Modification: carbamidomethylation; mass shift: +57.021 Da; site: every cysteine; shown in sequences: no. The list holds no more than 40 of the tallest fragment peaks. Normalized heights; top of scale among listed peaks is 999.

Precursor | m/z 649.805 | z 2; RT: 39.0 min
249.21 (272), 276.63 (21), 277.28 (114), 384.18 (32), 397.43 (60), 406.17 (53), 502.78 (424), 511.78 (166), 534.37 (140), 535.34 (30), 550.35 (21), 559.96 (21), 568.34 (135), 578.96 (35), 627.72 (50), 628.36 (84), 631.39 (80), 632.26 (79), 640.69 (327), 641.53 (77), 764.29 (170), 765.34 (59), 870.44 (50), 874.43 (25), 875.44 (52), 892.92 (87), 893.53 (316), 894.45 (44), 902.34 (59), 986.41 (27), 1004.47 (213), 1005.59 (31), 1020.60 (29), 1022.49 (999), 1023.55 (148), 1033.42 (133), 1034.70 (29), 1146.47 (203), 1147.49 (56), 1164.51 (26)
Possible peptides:
- YLEEDDHMIK(+6.02), very high, 99%
Explained intensity: 86% | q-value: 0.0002 | Neutral mass: 1297.595 Da
Fragment annotation:
249.21: a(2)
277.28: b(2)
397.43: y(3)
406.17: b(3)
502.78: y(8)-H2O 2+
511.78: y(8) 2+
534.37: y(4)
568.34: y(9) 2+
631.39: y(5)-H2O
640.69: prec-H2O 2+
764.29: y(6)
765.34: b(6)
874.43: a(7)
875.44: y(7)-H2O
893.53: y(7)
894.45: y(7) isotope
902.34: b(7)
1004.47: y(8)-H2O
1005.59: y(8)-H2O isotope
1022.49: y(8)
1023.55: y(8) isotope
1033.42: b(8)
1146.47: b(9)
1147.49: b(9) isotope

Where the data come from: Organism(s): Mus musculus. The digesting enzyme was trypsin. Source instrument: LTQ Orbitrap. Low-resolution MS/MS; allow 0.5 m/z on fragment masses.